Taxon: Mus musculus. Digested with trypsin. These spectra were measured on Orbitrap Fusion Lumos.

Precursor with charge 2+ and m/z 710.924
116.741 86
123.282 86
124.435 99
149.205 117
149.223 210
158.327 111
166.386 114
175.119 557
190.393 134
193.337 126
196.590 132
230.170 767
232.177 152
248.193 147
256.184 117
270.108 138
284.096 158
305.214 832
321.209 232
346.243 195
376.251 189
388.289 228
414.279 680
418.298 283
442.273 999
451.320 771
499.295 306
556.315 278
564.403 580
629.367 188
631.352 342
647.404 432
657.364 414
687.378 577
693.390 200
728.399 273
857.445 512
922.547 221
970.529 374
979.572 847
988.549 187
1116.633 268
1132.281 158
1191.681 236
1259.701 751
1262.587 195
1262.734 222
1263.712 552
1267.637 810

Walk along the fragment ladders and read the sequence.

Precursor m/z = 710.924, charge = 2+, neutral mass = 1419.833 Da.

Beginning at water plus a proton (19.018), read the y ions from the C-terminus:
y1 451.320: +432.302 = K(+304.21)
y2 564.403: +113.083 = L/I
y 922.547: +358.144 = unidentified residues
y 979.572: +57.025 = G
What is left from the last y ion to MH+: 441.27 = H with the terminal +304.21

The b ladder begins at 1.007 (a proton) and is read from the N-terminus:
b1 442.273: +441.266 = H with the terminal +304.21
b2 499.295: +57.022 = G
b3 556.315: +57.020 = G
b4 657.364: +101.049 = T
b5 728.399: +71.035 = A
b6 857.445: +129.046 = E
b7 970.529: +113.084 = L/I
Step from the final b ion to the whole peptide (MH+ - H2O): 432.30 = K(+304.21)

Match = [+304.2071]-HGGTAELK[+304.2071], mass (calc.) = 1419.833 Da. Telling L from I takes more than these masses.

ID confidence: confident
Peak assignments: 305.214 = whole tag; 414.279 = a1; 442.273 = b1; 451.320 = y1; 499.295 = b2; 556.315 = b3; 564.403 = y2; 629.367 = a4; 657.364 = b4; 728.399 = b5; 857.445 = b6; 922.547 = y6; 970.529 = b7; 979.572 = y7